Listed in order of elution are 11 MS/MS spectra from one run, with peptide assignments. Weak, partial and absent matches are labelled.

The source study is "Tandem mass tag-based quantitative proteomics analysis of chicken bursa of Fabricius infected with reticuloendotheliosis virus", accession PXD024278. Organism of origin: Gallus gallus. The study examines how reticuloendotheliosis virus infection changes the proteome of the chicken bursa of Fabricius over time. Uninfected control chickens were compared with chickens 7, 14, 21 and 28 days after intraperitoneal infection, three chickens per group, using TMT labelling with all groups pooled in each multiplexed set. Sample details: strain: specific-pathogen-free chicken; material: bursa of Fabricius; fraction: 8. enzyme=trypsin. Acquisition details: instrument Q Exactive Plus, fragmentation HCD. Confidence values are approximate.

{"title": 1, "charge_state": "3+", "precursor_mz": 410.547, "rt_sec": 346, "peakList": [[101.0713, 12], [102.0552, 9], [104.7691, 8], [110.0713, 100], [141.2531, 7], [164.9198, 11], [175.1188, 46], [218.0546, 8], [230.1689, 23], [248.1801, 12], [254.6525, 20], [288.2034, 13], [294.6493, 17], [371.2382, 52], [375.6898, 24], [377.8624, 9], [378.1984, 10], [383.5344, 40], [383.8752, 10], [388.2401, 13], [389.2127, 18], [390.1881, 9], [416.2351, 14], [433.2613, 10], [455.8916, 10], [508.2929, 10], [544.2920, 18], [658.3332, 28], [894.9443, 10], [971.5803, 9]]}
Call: (tmt)-GEQNHM(ox)IR [80%] or other [20%]
Observed mass: 1228.619 Da
Annotated peaks:
  101.0713 imm(Q)
  102.0552 imm(E)
  110.0713 imm(H)
  175.1188 y1
  230.1689 tag ion
  288.2034 y2
  371.2382 y3-CH4SO
  388.2401 a2
  389.2127 prec-CH4SO+++
  416.2351 b2
  544.2920 b3
  658.3332 b4

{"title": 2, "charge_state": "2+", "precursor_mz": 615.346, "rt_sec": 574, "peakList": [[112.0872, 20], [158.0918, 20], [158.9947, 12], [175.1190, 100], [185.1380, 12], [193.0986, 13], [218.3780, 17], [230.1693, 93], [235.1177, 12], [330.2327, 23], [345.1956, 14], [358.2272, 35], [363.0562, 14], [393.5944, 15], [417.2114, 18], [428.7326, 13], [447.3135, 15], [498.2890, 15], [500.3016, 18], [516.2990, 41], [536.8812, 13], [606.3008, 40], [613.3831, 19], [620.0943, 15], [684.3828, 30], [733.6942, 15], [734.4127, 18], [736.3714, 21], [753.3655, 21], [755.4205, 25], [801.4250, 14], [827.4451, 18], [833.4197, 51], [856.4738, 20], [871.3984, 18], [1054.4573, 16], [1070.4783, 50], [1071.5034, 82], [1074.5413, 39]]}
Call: unknown
Observed mass: 1228.677 Da

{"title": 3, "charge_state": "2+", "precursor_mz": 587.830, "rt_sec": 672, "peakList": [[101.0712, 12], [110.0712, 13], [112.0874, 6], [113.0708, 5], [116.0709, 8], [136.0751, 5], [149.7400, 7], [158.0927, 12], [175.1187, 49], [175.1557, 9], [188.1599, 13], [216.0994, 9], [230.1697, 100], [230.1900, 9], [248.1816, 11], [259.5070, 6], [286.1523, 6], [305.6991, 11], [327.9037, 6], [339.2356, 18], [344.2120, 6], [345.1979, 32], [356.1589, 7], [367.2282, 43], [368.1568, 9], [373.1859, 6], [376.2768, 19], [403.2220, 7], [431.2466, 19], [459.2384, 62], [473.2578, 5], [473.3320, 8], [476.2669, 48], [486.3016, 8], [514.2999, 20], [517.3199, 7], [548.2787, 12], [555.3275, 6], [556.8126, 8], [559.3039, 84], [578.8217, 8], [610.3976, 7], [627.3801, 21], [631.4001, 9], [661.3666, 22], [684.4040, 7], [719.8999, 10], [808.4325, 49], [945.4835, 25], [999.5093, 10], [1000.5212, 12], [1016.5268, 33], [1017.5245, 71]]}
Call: (tmt)-HFLGTSQR [80%] or other [20%]
Observed mass: 1173.645 Da
Annotated peaks:
  101.0712 imm(Q)
  110.0712 imm(H)
  112.0874 imm(R-NH3)
  158.0927 y1-NH3
  175.1187 y1
  230.1697 tag ion
  286.1523 y2-NH3
  339.2356 a1
  367.2282 b1
  373.1859 y3-NH3
  486.3016 a2
  514.2999 b2
  548.2787 y5
  578.8217 prec-H2O++
  627.3801 b3
  661.3666 y6
  684.4040 b4
  808.4325 y7

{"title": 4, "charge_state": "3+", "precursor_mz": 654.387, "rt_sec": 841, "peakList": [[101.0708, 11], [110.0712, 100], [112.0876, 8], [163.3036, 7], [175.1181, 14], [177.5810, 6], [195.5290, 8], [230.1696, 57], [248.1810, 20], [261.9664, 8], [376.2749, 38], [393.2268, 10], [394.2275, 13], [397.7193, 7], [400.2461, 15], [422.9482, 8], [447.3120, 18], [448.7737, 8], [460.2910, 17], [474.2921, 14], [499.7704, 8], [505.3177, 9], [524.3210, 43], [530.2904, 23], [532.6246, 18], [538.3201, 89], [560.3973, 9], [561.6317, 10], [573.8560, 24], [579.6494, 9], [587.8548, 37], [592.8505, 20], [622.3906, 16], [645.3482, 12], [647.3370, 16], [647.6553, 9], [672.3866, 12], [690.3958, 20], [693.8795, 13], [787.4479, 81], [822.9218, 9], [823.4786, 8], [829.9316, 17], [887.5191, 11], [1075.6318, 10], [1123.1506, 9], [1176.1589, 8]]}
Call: (tmt)-K(tmt)TVC(cam)QVPGQEK(tmt) [90%]
Modified residues: a TMT 6/10/11-plex tag on the N-terminus, a TMT 6/10/11-plex tag on K1, carbamidomethylation on C4 and a TMT 6/10/11-plex tag on K11
Molecular formula: C77[13C]12H152N19[15N]3O24S
Observed mass: 1960.139 Da
Order not fixed by the main ion series: K1-C4, G8-Q9
Annotated peaks:
  101.0708 imm(Q)
  230.1696 tag ion
  376.2749 y1
  394.2275 y5++
  474.2921 b4++
  505.3177 y2
  538.3201 b5++
  587.8548 b6++
  672.3866 y4-H2O
  690.3958 y4
  787.4479 y5
  1075.6318 b5

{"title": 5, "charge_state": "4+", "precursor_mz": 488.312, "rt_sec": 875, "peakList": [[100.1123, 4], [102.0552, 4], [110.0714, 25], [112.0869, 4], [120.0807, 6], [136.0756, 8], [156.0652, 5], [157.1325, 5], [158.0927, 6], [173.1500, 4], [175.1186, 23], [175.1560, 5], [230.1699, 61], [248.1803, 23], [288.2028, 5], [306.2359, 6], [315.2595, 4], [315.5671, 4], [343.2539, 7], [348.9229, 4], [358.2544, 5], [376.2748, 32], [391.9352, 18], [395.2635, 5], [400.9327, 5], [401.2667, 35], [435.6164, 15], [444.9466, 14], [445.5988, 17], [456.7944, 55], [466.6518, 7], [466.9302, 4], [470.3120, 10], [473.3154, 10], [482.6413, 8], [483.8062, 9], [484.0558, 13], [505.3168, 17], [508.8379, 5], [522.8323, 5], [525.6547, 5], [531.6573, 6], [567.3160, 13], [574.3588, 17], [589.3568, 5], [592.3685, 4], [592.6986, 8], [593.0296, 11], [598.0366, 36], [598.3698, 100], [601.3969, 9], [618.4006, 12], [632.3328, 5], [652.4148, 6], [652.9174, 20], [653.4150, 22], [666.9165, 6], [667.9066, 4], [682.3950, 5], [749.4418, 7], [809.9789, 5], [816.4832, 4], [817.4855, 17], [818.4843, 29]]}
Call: (tmt)-K(tmt)K(tmt)QEMLEK(tmt) [90%]
Modified residues: a TMT 6/10/11-plex tag on the N-terminus, a TMT 6/10/11-plex tag on K1, a TMT 6/10/11-plex tag on K2 and a TMT 6/10/11-plex tag on K8
Molecular formula: C76[13C]16H160N16[15N]4O22S
Observed mass: 1949.219 Da
Order not fixed by the main ion series: K1-K2
Annotated peaks:
  102.0552 imm(E)
  230.1699 tag ion
  315.5671 b2+++
  358.2544 b3+++
  376.2748 y1
  401.2667 b4+++
  444.9466 b5+++
  482.6413 b6+++
  483.8062 prec-H2O++++
  484.0558 prec-NH3++++
  505.3168 y2
  525.6547 b7+++
  601.3969 b4++
  618.4006 y3
  666.9165 b5++
  749.4418 y4

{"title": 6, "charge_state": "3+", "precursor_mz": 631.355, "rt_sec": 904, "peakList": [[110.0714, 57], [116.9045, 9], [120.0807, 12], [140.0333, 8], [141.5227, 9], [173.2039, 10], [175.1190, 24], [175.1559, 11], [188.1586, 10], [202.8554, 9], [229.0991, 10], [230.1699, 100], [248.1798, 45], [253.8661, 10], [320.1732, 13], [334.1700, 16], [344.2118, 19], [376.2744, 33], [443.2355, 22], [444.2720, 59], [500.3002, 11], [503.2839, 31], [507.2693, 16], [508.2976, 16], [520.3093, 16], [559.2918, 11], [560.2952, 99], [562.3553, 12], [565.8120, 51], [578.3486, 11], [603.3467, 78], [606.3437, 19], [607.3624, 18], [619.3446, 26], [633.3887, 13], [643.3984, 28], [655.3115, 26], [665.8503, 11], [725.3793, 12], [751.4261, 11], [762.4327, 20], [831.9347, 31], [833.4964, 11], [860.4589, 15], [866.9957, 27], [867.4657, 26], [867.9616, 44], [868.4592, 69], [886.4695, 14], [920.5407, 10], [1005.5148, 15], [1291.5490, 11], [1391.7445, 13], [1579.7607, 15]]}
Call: (tmt)-NK(tmt)ADQDEAWK(tmt) [95%]
Modified residues: a TMT 6/10/11-plex tag on the N-terminus, a TMT 6/10/11-plex tag on K2 and a TMT 6/10/11-plex tag on K10
Molecular formula: C75[13C]12H137N18[15N]3O25
Observed mass: 1891.043 Da
Order not fixed by the main ion series: K2-D4
Annotated peaks:
  230.1699 tag ion
  344.2118 b1
  376.2744 y1
  444.2720 b4++
  508.2976 b5++
  562.3553 y2
  565.8120 b6++
  633.3887 y3
  665.8503 b8++
  762.4327 y4
  1005.5148 y6

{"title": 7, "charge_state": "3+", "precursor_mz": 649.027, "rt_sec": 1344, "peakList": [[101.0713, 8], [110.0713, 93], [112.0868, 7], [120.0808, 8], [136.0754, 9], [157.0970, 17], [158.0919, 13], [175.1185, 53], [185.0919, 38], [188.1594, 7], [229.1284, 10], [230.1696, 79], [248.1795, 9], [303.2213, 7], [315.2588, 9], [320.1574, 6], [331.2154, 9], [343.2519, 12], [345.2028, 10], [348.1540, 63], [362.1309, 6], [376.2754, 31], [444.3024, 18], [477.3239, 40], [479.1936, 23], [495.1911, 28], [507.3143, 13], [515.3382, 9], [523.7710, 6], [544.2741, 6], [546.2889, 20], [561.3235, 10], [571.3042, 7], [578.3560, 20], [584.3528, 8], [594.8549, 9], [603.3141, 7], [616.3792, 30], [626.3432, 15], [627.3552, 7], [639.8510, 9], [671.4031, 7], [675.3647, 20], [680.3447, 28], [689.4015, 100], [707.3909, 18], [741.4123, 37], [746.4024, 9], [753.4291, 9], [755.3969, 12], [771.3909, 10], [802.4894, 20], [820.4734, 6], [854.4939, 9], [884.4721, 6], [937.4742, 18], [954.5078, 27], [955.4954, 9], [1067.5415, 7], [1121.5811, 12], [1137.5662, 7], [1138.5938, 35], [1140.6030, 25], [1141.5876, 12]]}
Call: (tmt)-ITPPDSNHLYAMK(tmt) [98%]
Modified residues: a TMT 6/10/11-plex tag on the N-terminus and a TMT 6/10/11-plex tag on K13
Molecular formula: C82[13C]8H143N19[15N]2O24S
Observed mass: 1944.059 Da
Order not fixed by the main ion series: P3-D5, S6-N7
Annotated peaks:
  110.0713 imm(H)
  136.0754 imm(Y)
  230.1696 tag ion
  315.2588 a1
  343.2519 b1
  376.2754 y1
  444.3024 b2
  507.3143 y2
  546.2889 b8++
  561.3235 y3-NH3
  578.3560 y3
  675.3647 b10-H2O++
  741.4123 y4
  753.4291 b5
  854.4939 y5
  937.4742 b7-NH3
  954.5078 b7
Likely also present: (tmt)-ITAC(cam)AQGELGAALM(ox)HR, charge 3, m/z 648.67; its peaks: y1 175.1185, b3 515.3382, b5 746.4024, y7 771.3909, y8 884.4721

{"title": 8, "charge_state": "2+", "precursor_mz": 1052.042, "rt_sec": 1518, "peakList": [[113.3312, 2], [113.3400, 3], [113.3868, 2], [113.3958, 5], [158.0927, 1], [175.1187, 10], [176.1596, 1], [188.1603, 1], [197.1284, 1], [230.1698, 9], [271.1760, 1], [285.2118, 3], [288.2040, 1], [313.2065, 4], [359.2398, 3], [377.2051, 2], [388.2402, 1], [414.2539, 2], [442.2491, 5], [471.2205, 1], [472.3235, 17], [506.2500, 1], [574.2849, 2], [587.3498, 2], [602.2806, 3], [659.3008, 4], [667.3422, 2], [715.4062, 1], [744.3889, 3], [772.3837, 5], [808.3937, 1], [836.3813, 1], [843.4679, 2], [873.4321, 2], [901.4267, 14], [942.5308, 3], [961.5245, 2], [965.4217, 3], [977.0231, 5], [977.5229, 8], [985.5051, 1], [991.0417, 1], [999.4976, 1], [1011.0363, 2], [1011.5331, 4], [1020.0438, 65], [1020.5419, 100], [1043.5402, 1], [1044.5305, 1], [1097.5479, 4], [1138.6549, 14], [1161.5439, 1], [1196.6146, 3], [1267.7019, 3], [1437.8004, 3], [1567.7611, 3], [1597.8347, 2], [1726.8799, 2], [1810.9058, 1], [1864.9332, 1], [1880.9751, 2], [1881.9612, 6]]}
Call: (tmt)-M(ox)EC(cam)GLEPVVQQDIAIR [99%]
Modified residues: a TMT 6/10/11-plex tag on the N-terminus, oxidation on M1 and carbamidomethylation on C3
Molecular formula: C86[13C]4H152N23[15N]O29S2
Observed mass: 2102.069 Da
Order not fixed by the main ion series: G4-L5, P7-V8
Annotated peaks:
  158.0927 y1-NH3
  175.1187 y1
  230.1698 tag ion
  271.1760 y2-NH3
  288.2040 y2
  359.2398 y3
  377.2051 b1
  442.2491 b2-CH4SO
  471.2205 internal VQQD
  472.3235 y4
  506.2500 b2
  587.3498 y5
  602.2806 b3-CH4SO
  659.3008 b4-CH4SO
  667.3422 internal PVVQQD
  715.4062 y6
  772.3837 b5-CH4SO
  808.3937 a5
  836.3813 b5
  843.4679 y7
  901.4267 b6-CH4SO
  942.5308 y8
  965.4217 b6
  1020.0438 prec-CH4SO++
  1020.5419 prec-CH4SO++ iso1
  1043.5402 prec-NH3++
  1097.5479 b8-CH4SO
  1138.6549 y10
  1161.5439 b8
  1196.6146 b9-CH4SO
  1267.7019 y11
  1437.8004 y13
  1567.7611 b12-CH4SO
  1597.8347 y14
  1726.8799 y15

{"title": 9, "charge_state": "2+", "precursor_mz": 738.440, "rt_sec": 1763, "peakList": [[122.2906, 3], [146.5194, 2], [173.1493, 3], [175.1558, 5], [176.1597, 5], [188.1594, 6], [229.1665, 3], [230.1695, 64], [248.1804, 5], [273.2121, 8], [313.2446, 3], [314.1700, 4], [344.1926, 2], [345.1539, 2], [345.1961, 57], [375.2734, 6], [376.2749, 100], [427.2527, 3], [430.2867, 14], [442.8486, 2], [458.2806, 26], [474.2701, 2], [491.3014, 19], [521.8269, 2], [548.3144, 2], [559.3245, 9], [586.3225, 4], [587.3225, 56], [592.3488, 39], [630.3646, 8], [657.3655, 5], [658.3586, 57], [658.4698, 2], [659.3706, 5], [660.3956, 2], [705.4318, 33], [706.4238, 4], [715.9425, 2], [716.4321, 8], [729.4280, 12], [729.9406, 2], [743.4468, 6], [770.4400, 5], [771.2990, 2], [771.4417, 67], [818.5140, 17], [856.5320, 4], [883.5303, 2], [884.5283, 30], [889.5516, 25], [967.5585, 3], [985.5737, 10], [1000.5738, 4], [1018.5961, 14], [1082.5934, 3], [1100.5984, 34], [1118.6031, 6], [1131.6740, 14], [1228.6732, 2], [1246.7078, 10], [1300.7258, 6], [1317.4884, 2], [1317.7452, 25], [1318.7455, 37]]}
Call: (tmt)-DLEALITDK(tmt) [99%]
Modified residues: a TMT 6/10/11-plex tag on the N-terminus and a TMT 6/10/11-plex tag on K9
Molecular formula: C60[13C]8H116N12[15N]2O21
Observed mass: 1474.865 Da
Order not fixed by the main ion series: none
Annotated peaks:
  230.1695 tag ion
  314.1700 internal LEA
  345.1961 b1
  376.2749 y1
  427.2527 internal LEAL
  430.2867 a2
  458.2806 b2
  474.2701 y2-NH3
  491.3014 y2
  559.3245 a3
  587.3225 b3
  592.3488 y3
  630.3646 a4
  658.3586 b4
  705.4318 y4
  729.4280 prec-H2O++
  743.4468 a5
  771.4417 b5
  818.5140 y5
  856.5320 a6
  884.5283 b6
  889.5516 y6
  967.5585 b7-H2O
  985.5737 b7
  1018.5961 y7
  1082.5934 b8-H2O
  1100.5984 b8
  1131.6740 y8

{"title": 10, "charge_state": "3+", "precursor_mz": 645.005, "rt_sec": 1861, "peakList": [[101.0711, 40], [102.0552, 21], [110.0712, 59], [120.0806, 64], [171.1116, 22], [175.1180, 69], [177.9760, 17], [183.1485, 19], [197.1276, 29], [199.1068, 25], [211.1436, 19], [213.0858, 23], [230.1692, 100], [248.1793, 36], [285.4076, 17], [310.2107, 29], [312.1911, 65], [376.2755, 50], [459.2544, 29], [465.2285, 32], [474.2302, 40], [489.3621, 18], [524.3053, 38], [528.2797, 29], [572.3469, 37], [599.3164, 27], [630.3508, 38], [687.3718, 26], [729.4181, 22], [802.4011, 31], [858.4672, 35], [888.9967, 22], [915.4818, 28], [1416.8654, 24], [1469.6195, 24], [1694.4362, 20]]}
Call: unidentified
Observed mass: 1931.993 Da

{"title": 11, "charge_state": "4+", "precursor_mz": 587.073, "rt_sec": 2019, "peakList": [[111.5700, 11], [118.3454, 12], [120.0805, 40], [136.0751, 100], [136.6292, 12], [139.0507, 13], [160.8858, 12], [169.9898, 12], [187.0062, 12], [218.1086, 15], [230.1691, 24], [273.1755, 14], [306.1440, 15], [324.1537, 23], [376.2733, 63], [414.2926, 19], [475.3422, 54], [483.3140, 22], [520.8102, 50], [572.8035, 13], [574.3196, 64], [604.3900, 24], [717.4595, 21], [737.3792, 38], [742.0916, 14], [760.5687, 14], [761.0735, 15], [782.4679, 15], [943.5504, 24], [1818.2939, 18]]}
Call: no confident match
Observed mass: 2344.263 Da